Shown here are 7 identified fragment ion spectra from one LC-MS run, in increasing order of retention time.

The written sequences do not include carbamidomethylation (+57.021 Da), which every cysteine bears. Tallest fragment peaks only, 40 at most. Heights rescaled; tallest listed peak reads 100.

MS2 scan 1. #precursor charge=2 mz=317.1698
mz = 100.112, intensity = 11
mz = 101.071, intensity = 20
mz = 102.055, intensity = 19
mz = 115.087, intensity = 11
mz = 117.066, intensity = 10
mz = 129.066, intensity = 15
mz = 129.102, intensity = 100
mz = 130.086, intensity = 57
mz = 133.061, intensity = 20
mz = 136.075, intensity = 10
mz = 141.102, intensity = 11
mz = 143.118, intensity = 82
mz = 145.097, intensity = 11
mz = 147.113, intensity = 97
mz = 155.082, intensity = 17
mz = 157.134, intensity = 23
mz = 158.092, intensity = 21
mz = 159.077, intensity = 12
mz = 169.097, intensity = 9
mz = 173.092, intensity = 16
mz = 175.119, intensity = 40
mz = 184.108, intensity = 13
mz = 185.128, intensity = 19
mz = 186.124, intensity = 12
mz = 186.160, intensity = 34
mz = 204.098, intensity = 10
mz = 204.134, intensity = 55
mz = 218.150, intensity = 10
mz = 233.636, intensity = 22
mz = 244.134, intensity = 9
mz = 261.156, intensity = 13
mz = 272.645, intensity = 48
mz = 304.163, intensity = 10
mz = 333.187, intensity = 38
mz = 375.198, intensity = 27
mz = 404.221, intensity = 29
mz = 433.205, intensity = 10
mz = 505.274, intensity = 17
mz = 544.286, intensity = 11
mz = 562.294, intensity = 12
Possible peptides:
1. AGTATGR - near certain
Elemental formula: C24H44N10O10 | Residues the ladder does not order: T5-G6
Fragment annotation:
  175.119 y1 +R
  333.187 y3 +TG
  404.221 y4 +A
  505.274 y5 +T
  562.294 y6 +G
  129.066 b2 +AG
  158.092 y1-NH3
  244.134 y5-H2O(2+)
  544.286 y6-H2O
  272.645 y6-H2O(2+)
  101.071 a2

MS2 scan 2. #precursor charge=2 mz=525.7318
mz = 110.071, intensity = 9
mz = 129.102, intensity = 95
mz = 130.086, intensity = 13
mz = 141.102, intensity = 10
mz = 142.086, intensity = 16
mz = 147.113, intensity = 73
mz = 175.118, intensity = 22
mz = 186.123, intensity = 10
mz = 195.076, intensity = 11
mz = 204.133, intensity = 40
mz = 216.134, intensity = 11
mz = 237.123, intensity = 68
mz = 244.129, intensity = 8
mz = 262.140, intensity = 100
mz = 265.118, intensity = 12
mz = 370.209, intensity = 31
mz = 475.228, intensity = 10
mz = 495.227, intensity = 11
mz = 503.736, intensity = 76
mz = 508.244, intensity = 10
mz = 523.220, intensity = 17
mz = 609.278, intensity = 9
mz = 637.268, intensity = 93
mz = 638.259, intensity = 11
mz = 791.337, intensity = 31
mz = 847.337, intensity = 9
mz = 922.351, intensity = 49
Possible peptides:
1. KSEEEEDGK - near certain
Elemental formula: C41H67N11O21 | Residues the ladder does not order: E3-D7
Fragment annotation:
  147.113 y1 +K
  204.133 y2 +G
  922.351 y8
  216.134 b2 +KS
  847.337 b7
  129.102 y1-H2O
  130.086 y1-NH3
  186.123 y2-H2O

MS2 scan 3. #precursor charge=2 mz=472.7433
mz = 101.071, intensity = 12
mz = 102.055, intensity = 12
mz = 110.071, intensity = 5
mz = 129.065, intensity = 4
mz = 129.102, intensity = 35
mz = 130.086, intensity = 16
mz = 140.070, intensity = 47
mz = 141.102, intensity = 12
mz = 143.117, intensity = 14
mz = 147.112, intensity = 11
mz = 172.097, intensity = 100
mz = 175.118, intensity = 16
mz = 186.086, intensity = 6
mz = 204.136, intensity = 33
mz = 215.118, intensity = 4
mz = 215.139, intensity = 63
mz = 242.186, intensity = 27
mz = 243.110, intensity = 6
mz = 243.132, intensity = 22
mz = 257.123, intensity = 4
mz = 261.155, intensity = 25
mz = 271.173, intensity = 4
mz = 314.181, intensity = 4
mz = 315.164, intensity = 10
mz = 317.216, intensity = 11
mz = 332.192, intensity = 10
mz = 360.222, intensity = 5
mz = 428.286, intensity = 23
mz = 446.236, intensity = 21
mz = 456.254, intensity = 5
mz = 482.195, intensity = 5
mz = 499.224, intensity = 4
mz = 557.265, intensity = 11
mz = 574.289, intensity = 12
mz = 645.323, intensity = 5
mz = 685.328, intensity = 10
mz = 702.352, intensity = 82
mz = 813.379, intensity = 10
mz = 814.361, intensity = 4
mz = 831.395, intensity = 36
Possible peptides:
1. IEGAQNQGK - near certain
Elemental formula: C38H65N13O15 | Residues the ladder does not order: none
Fragment annotation:
  147.112 y1 +K
  204.136 y2 +G
  332.192 y3 +Q
  446.236 y4 +N
  574.289 y5 +Q
  645.323 y6 +A
  702.352 y7 +G
  831.395 y8 +E
  243.132 b2 +IE
  129.102 y1-H2O
  130.086 y1-NH3
  314.181 y3-H2O
  315.164 y3-NH3
  557.265 y5-NH3
  685.328 y7-NH3
  813.379 y8-H2O
  814.361 y8-NH3
  215.139 a2
  129.065 int. GA
  186.086 int. QG
  243.110 int. QN
  257.123 int. GAQ
  101.071 immonium Q
  102.055 immonium E

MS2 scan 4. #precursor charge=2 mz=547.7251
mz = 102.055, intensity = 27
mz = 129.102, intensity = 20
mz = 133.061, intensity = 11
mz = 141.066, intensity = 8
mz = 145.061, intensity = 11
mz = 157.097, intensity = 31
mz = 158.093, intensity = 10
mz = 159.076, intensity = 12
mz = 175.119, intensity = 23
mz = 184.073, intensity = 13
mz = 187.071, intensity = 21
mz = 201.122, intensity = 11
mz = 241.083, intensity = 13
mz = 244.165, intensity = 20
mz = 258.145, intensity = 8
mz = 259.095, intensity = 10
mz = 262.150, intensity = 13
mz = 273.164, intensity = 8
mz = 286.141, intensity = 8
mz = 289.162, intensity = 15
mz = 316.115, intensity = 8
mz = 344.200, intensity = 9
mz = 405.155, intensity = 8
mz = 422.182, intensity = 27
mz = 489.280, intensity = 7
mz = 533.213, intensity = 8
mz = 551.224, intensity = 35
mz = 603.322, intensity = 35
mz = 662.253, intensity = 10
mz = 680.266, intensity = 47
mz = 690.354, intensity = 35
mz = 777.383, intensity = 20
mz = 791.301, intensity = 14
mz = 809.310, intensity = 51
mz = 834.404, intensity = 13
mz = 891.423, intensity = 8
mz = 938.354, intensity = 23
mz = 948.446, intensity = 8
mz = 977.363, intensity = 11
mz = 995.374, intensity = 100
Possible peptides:
1. VGEEEECSR - near certain
Elemental formula: C41H67N13O20S | Residues the ladder does not order: none
Fragment annotation:
  175.119 y1 +R
  262.150 y2 +S
  422.182 y3 +C
  551.224 y4 +E
  680.266 y5 +E
  809.310 y6 +E
  405.155 y6(2+)
  938.354 y7 +E
  995.374 y8 +G
  157.097 b2 +VG
  286.141 b3 +E
  158.093 y1-NH3
  533.213 y4-H2O
  662.253 y5-H2O
  791.301 y6-H2O
  977.363 y8-H2O
  129.102 a2
  258.145 a3
  159.076 int. GE-CO
  187.071 int. GE
  241.083 int. EE-H2O
  259.095 int. EE
  316.115 int. GEE
  102.055 immonium E

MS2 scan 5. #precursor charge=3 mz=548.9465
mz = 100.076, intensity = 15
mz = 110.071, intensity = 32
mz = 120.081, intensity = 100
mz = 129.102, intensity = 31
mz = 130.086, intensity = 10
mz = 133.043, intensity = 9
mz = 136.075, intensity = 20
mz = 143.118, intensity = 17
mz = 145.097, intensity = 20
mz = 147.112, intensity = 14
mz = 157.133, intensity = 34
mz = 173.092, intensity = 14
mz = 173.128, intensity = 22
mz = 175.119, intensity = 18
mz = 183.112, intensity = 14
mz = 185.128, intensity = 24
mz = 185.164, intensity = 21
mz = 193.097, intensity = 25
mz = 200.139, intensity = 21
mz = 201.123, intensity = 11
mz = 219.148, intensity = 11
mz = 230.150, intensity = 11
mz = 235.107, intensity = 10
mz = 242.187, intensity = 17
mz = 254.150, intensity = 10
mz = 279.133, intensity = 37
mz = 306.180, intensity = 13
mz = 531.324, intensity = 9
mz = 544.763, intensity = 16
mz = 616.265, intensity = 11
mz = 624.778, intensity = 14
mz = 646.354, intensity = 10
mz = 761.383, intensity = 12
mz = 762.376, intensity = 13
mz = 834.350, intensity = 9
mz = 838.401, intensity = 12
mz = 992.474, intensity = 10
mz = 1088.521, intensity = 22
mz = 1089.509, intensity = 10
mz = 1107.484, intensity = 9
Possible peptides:
1. AIVICPTDEDLKDR - very likely
Elemental formula: C69H117N19O25S | Residues the ladder does not order: A1-I2, V3-I4, P6-E9, L11-D13
Fragment annotation:
  175.119 y1 +R
  531.324 y4 +LKD
  646.354 y5 +D
  1088.521 y9
  544.763 y9(2+)
  624.778 y10(2+) +C
  185.128 b2 +AI
  616.265 y10-NH3(2+)
  157.133 a2
  133.043 immonium C(cam)

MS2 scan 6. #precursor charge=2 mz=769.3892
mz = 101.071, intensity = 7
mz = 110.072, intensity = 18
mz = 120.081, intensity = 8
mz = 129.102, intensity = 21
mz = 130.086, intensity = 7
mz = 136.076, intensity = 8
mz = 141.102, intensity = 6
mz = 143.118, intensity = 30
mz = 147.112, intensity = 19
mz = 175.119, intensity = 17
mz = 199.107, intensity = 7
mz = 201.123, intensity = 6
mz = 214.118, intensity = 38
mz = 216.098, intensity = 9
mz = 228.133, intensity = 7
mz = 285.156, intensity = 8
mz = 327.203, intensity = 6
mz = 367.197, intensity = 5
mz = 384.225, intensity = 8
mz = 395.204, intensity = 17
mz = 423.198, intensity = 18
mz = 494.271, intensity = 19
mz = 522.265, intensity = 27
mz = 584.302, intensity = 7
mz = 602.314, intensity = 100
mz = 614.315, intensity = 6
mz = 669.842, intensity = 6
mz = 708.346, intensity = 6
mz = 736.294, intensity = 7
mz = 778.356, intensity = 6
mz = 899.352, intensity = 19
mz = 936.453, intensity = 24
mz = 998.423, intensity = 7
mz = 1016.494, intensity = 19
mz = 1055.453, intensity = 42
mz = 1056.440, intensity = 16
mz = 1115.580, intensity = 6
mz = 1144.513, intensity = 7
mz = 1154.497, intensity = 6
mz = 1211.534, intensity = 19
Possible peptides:
1. LGDHVWLDPPSSSK - very likely
Elemental formula: C69H104N18O22 | Residues the ladder does not order: L1-H4, L7-D8, P9-S13
Fragment annotation:
  147.112 y1 +K
  602.314 y6
  1016.494 y9 +WLD
  1115.580 y10 +V
  423.198 b4
  522.265 b5 +V
  708.346 b6 +W
  936.453 b8 +LD
  129.102 y1-H2O
  130.086 y1-NH3
  584.302 y6-H2O
  143.118 a2
  395.204 a4
  494.271 a5
  110.072 immonium H

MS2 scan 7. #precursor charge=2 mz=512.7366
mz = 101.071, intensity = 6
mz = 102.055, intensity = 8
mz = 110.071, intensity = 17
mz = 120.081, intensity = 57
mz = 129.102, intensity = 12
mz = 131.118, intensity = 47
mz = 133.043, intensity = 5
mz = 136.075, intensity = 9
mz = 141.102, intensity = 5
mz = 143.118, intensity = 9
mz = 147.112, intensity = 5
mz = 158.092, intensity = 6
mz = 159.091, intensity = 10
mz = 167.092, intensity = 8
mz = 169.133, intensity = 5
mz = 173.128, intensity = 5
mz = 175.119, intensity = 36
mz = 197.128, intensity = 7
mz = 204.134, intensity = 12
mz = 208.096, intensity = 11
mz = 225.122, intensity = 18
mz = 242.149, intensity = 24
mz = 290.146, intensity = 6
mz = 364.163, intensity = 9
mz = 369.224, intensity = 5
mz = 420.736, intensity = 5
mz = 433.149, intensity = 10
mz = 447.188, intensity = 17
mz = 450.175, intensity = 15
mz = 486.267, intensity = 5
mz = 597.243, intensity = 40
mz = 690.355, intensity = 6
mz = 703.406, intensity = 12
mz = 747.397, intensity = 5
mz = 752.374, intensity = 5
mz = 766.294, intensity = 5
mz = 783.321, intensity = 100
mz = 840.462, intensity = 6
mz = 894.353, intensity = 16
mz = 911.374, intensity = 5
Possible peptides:
1. LQWFCDR - near certain
Elemental formula: C46H65N13O12S | Residues the ladder does not order: none
Fragment annotation:
  175.119 y1 +R
  290.146 y2 +D
  450.175 y3 +C
  597.243 y4 +F
  783.321 y5 +W
  911.374 y6 +Q
  242.149 b2 +LQ
  158.092 y1-NH3
  433.149 y3-NH3
  766.294 y5-NH3
  894.353 y6-NH3
  447.188 y6-H2O(2+)
  225.122 b2-NH3
  101.071 immonium Q
  120.081 immonium F
  133.043 immonium C(cam)
  159.091 immonium W

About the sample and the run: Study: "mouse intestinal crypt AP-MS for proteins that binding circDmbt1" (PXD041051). The sample analysed here came from Mus musculus. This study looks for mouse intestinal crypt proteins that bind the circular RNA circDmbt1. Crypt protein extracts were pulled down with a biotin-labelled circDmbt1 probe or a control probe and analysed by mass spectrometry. Experimental condition: material: intestinal crypt protein extract; treatment: circDmbt1 RNA probe pull-down; extract: biotin RNA probe pull-down eluate. The enzyme used for digestion was trypsin. Note that the data were acquired on Q Exactive with HCD fragmentation.